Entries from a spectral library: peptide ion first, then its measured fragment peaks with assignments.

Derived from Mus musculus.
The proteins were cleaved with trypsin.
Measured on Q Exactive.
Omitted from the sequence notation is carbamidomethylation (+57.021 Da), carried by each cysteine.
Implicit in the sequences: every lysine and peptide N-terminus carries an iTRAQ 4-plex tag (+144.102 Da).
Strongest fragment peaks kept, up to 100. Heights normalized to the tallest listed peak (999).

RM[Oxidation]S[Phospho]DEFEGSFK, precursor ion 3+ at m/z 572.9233
(102.055, 242) [imm(E)]
(110.072, 138)
(112.087, 187) [imm(R-NH3)]
(120.081, 999) [imm(F)]
(129.066, 41)
(129.102, 54)
(131.082, 118)
(145.061, 33) [GS internal]
(145.109, 420) [tag ion]
(145.114, 129)
(155.081, 38)
(158.092, 127)
(169.133, 54)
(175.119, 337)
(183.149, 40)
(188.150, 54)
(198.087, 49)
(198.107, 62)
(199.181, 36)
(207.113, 43)
(216.146, 45)
(224.626, 59) [b2^2+]
(227.139, 61)
(228.098, 114)
(228.183, 63)
(231.113, 49)
(244.093, 48)
(259.137, 196) [b3-H3PO4^2+]
(284.150, 43)
(284.185, 38)
(284.652, 729)
(289.212, 35)
(291.215, 914) [y1]
(293.656, 68)
(301.199, 37)
(311.172, 56)
(315.128, 36)
(316.651, 540) [b4-H3PO4^2+]
(325.657, 147)
(333.640, 146)
(334.161, 41)
(335.176, 49)
(349.174, 152)
(362.251, 36)
(365.639, 365) [b4^2+]
(367.176, 62)
(371.171, 65)
(381.172, 315) [b5-H3PO4^2+]
(398.161, 157)
(402.251, 37)
(408.711, 49)
(416.163, 68)
(420.260, 192)
(430.161, 122) [b5^2+]
(438.283, 515) [y2]
(440.708, 176)
(454.706, 58) [b6-H3PO4^2+]
(460.255, 49)
(519.228, 39) [b7-H3PO4^2+]
(523.814, 251)
(525.316, 216) [y3]
(533.342, 208)
(535.322, 40)
(558.350, 42)
(568.297, 52)
(582.338, 563) [y4]
(609.346, 51)
(632.292, 41) [b4-H3PO4]
(646.427, 65)
(691.426, 47)
(693.367, 228) [y5-H2O]
(697.336, 147)
(711.379, 252) [y5]
(715.350, 47)
(733.458, 56)
(761.334, 44) [b5-H3PO4]
(823.422, 42)
(858.447, 42) [y6]
(871.482, 42)
Estimated confidence: 0.99

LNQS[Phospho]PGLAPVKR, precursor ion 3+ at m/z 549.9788
(101.071, 33) [imm(Q)]
(110.072, 26)
(112.087, 81) [imm(R-NH3)]
(120.081, 22)
(129.103, 25)
(136.076, 27)
(139.087, 27)
(145.109, 375) [tag ion]
(145.114, 60)
(155.081, 234) [PG internal]
(158.093, 27) [y1-NH3]
(163.119, 29)
(167.056, 33)
(167.082, 38)
(169.134, 36) [PV-CO internal]
(175.119, 462) [y1]
(197.129, 28) [PV internal]
(224.103, 125)
(225.043, 49)
(226.082, 31)
(227.021, 29)
(228.183, 35)
(230.199, 49) [a1]
(239.095, 183)
(242.196, 26)
(258.193, 113) [b1]
(268.166, 135) [PGL internal]
(278.077, 28)
(285.162, 78)
(291.215, 101)
(295.104, 41)
(299.062, 37)
(311.177, 133)
(312.131, 35)
(313.709, 45) [y4-NH3^2+]
(319.691, 237)
(322.222, 392) [y4^2+]
(339.203, 29) [PGLA internal]
(357.741, 329) [y5^2+]
(362.199, 114)
(372.236, 48) [b2]
(387.284, 105)
(389.263, 43)
(400.268, 110)
(414.282, 44) [y6^2+]
(430.290, 30) [y2-NH3]
(442.794, 44) [y7^2+]
(447.318, 31) [y2]
(469.323, 100) [PVK internal]
(472.298, 38) [a3]
(486.354, 34)
(491.320, 352) [y8^2+]
(500.294, 223) [b3]
(501.304, 31)
(511.646, 44)
(516.985, 30)
(517.319, 530) [prec-H3PO4^3+]
(523.322, 129)
(525.832, 180) [y9-H3PO4^2+]
(546.386, 28) [y3]
(552.289, 34)
(569.317, 430) [b4-H3PO4]
(581.348, 131)
(583.405, 109)
(587.328, 39)
(594.849, 45)
(607.862, 29)
(608.357, 32)
(626.409, 110) [y4-NH3]
(638.373, 82)
(643.438, 999) [y4]
(646.878, 38) [y11-H3PO4^2+]
(694.908, 43)
(697.445, 42) [y5-NH3]
(703.422, 124)
(706.364, 97)
(714.474, 442) [y5]
(723.391, 349) [b6-H3PO4]
(741.401, 32)
(808.481, 34)
(821.362, 31) [b6]
(827.554, 93) [y6]
(837.532, 82)
(884.579, 130) [y7]
(981.633, 186) [y8]
Estimated confidence: 0.99

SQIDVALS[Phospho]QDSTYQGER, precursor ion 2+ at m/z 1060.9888
(101.071, 45) [imm(Q)]
(101.088, 39)
(102.055, 18) [imm(E)]
(104.111, 14)
(110.072, 86)
(111.117, 13)
(112.087, 67) [imm(R-NH3)]
(112.095, 11)
(120.081, 13)
(129.052, 12)
(136.076, 65) [imm(Y)]
(145.109, 169) [tag ion]
(145.114, 67)
(158.092, 58) [y1-NH3]
(163.119, 11)
(167.081, 19)
(169.134, 16)
(171.113, 11) [VA internal]
(175.119, 210) [y1]
(181.062, 11)
(186.087, 12) [QG internal]
(187.072, 12) [GE internal]
(195.077, 11)
(197.128, 40)
(204.146, 56) [a1]
(212.103, 11)
(213.087, 13)
(214.130, 14)
(214.841, 11)
(217.082, 15)
(226.118, 12)
(227.008, 14)
(227.066, 11)
(227.103, 13)
(228.183, 19)
(229.118, 12) [ID internal]
(232.141, 178) [b1]
(239.162, 41)
(241.082, 13)
(245.077, 22)
(246.156, 13)
(249.167, 18)
(254.150, 14)
(265.118, 14) [TY internal]
(286.104, 13)
(291.215, 47)
(332.205, 59) [a2]
(334.139, 11)
(341.109, 14)
(342.189, 86) [b2-H2O]
(360.200, 482) [b2]
(361.182, 67) [y3]
(445.289, 131) [a3]
(455.276, 13) [b3-H2O]
(459.305, 14)
(462.796, 14)
(472.215, 18) [y4-NH3]
(473.284, 244) [b3]
(487.228, 14)
(489.241, 52) [y4]
(490.311, 22)
(507.819, 15)
(570.301, 57) [b4-H2O]
(587.310, 15)
(588.312, 999) [b4]
(631.318, 14)
(645.419, 22)
(652.303, 22) [y5]
(659.385, 42) [a5]
(687.379, 177) [b5]
(703.896, 14)
(753.353, 19) [y6]
(758.415, 107) [b6]
(769.400, 13)
(815.526, 14)
(822.376, 16) [y7-H2O]
(840.384, 301) [y7]
(924.589, 20)
(952.577, 43)
(955.407, 38) [y8]
(1011.999, 17) [prec-H3PO4^2+]
(1012.488, 16)
(1065.455, 15) [y9-H2O]
(1083.465, 39) [y9]
(1152.496, 81) [y10-H3PO4]
(1265.579, 110) [y11-H3PO4]
(1318.593, 18)
(1336.617, 138) [y12-H3PO4]
(1435.681, 120) [y13-H3PO4]
(1538.793, 16)
(1550.715, 71) [y14-H3PO4]
(1551.717, 105) [y14-H3PO4 isotope]
(1552.699, 20)
(1663.784, 20) [y15-H3PO4]
(1878.861, 45)
Estimated confidence: 0.99

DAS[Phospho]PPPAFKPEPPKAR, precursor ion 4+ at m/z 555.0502
(101.088, 73)
(110.071, 164)
(120.081, 68) [imm(F)]
(126.055, 223)
(139.087, 97)
(141.102, 78) [PA-CO internal]
(145.109, 332) [tag ion]
(145.114, 65)
(167.081, 89)
(167.118, 61)
(169.097, 61) [PA internal]
(175.119, 470) [y1]
(188.152, 98)
(235.130, 999)
(246.157, 70) [y2]
(249.128, 98)
(260.138, 112) [b1]
(273.696, 68)
(274.188, 219)
(291.215, 77)
(301.199, 207)
(356.733, 337) [y5^2+]
(388.268, 62)
(400.195, 675) [b3-H3PO4]
(421.157, 60)
(469.783, 67) [y7^2+]
(497.248, 113) [b4-H3PO4]
(509.308, 192) [y11^3+]
(535.310, 68)
(541.659, 105) [y12^3+]
(588.358, 65) [PAFK internal]
(712.459, 462) [y5]
(763.458, 317) [y11^2+]
(811.983, 226) [y12^2+]
(938.552, 396) [y7]
Estimated confidence: 0.99